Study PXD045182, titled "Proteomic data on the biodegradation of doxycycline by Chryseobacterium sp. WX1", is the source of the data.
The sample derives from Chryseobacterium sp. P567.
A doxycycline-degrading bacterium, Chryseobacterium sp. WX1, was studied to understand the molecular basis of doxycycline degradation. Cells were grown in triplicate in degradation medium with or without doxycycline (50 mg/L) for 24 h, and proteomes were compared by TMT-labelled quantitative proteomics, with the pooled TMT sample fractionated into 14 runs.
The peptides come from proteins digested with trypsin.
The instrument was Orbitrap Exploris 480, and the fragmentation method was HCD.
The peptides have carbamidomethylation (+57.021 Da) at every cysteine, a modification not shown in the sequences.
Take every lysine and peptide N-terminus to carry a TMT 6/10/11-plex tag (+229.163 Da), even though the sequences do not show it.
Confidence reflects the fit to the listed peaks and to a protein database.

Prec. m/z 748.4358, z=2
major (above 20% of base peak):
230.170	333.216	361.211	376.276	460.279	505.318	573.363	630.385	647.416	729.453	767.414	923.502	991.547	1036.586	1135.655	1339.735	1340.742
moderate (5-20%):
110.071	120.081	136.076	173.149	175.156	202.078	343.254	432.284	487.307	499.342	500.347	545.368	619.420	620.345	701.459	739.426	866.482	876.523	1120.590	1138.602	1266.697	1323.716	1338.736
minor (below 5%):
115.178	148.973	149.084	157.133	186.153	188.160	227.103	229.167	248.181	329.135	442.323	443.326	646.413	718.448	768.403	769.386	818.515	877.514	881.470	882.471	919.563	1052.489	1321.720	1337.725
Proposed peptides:
* MVIGVFDEK (99%)
PTMs: only the fixed ones
Formula: C63[13C]8H116N12[15N]2O18S
Cleavage: one end was not made by the enzyme
Order not shown by the fragments: none
Explained peaks: 376.276 (y1), 505.318 (y2), 620.345 (y3), 767.414 (y4), 866.482 (y5), 923.502 (y6), 1036.586 (y7), 1135.655 (y8), 361.211 (b1), 460.279 (b2), 573.363 (b3), 630.385 (b4), 729.453 (b5), 876.523 (b6), 991.547 (b7), 1120.590 (b8), 487.307 (y2-H2O), 333.216 (a1), 432.284 (a2), 545.368 (a3), 701.459 (a5), 739.426 (precursor-H2O²⁺), 120.081 (F immonium), 230.170 (tag ion)